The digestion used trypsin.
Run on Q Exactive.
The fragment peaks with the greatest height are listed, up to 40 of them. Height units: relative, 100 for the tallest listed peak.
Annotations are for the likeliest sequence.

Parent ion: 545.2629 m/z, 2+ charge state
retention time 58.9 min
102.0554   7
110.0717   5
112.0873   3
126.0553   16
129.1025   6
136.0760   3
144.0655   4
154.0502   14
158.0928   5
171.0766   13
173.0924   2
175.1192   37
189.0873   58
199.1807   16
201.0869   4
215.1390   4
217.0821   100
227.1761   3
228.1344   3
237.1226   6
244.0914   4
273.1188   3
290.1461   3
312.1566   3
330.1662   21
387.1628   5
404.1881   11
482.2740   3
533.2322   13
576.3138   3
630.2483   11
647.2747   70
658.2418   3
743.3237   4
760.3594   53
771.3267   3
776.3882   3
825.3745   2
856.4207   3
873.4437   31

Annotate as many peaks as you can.
175.12 [y1+ +R], 290.15 [y2+ +D], 404.19 [y3+ +N], 533.23 [y4+ +E], 647.27 [y5+ +N], 760.36 [y6+ +L], 873.44 [y7+ +L], 217.08 [b2+ +SE], 330.17 [b3+ +L], 158.09 [y1-NH3+], 273.12 [y2-NH3+], 387.16 [y3-NH3+], 630.25 [y5-NH3+], 856.42 [y7-NH3+], 312.16 [b3-H2O+], 189.09 [a2+], 199.18 [internal LL-CO], 227.18 [internal LL], 228.13 [internal LN], 244.09 [internal NE], 102.06 [Imm-E], 112.09 [Imm-R-NH3]

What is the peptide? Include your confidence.
SELLNENDR (confidence 99%)